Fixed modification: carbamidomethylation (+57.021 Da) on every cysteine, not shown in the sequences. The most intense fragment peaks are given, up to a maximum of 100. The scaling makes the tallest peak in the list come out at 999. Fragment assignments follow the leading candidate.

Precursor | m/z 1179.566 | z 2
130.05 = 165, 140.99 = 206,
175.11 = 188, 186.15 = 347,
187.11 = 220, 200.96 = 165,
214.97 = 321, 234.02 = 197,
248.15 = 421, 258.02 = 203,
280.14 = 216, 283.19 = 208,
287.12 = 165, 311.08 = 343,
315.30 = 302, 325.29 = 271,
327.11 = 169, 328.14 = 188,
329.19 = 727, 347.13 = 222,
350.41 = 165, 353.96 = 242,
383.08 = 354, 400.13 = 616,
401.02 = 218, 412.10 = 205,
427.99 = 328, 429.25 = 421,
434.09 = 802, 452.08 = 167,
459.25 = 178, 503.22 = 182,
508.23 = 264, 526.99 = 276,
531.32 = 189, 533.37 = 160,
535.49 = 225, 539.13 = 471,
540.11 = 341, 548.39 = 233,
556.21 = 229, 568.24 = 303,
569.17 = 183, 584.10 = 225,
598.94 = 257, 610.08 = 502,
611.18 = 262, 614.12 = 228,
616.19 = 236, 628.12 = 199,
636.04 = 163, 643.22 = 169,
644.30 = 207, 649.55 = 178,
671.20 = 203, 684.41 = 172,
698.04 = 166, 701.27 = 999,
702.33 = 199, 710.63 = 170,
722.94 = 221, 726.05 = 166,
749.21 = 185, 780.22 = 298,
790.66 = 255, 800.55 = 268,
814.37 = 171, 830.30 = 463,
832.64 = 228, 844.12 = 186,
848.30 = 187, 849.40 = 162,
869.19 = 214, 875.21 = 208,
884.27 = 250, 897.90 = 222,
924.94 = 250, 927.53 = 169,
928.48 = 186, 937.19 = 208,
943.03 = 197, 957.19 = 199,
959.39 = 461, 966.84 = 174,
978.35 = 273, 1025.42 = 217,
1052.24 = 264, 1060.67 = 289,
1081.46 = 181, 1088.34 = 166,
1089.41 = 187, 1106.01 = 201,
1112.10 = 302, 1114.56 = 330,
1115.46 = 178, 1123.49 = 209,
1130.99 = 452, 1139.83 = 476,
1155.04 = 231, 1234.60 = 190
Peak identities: 701.27 -> y(7) | 434.09 -> y(4) | 329.19 -> b(3) | 400.13 -> a(4) | 610.08 -> b(6)-17 | 539.13 -> b(5)-17 | 830.30 -> y(8) | 959.39 -> y(9) | 248.15 -> y(2) | 311.08 -> b(3)-18 | 427.99 -> b(4) | 214.97 -> b(2) | 611.18 -> b(6)-17 iso1 | 556.21 -> b(5) | 347.13 -> y(3) | 644.30 -> y(6) | 702.33 -> y(7) iso1 | 1088.34 -> y(10)
Interpretation: LTNVQAQQEEEEEEGPLSVTK - very strong, 99%
Monoisotopic mass: 2357.1234 Da
Matched intensity: 30%
Backbone bonds with an ion: 12 of 20
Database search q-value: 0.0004
Neutral mass: 2357.117 Da

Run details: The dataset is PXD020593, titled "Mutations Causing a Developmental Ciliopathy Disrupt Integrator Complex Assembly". The study covers Drosophila melanogaster and Homo sapiens. The sample: strain: S2. Digestion protease: trypsin. MS used: Orbitrap Fusion. The fragment scans are low resolution (about ±0.5 m/z).